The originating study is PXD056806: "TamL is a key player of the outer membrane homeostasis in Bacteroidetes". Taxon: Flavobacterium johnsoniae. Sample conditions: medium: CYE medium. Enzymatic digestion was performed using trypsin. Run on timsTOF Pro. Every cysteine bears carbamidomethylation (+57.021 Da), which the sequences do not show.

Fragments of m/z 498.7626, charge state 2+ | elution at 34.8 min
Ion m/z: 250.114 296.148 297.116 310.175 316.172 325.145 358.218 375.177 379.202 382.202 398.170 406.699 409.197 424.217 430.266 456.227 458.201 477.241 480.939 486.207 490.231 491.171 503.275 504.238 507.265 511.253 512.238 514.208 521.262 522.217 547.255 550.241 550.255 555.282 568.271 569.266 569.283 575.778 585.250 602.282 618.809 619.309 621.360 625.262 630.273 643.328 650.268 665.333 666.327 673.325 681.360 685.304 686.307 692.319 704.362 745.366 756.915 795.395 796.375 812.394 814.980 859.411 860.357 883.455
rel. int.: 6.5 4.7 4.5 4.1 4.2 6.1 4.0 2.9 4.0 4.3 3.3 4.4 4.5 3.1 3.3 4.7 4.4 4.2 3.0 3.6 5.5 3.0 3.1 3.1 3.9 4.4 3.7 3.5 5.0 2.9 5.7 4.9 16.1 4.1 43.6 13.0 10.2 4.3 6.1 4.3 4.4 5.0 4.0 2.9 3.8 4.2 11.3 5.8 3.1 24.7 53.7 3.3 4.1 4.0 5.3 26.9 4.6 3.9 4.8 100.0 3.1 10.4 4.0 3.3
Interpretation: AIMLGSNYK 0.99
PTMs: none
Chemical formula: C44H73N11O13S
Monoisotopic mass: 995.5110 Da
Matched intensity: 44%
Bonds covered: 6 of 8
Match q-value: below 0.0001
Protein's organism: Flavobacterium johnsoniae
Stretches of unproven order: A1-I2, Y8-K9
Peaks accounted for:
- 812.39: y7
- 681.36: y6
- 568.27: y5
- 550.26: y5-H2O
- 406.70: y7++
- 511.25: y4
- 316.17: b3
- 310.18: y2
- 424.22: y3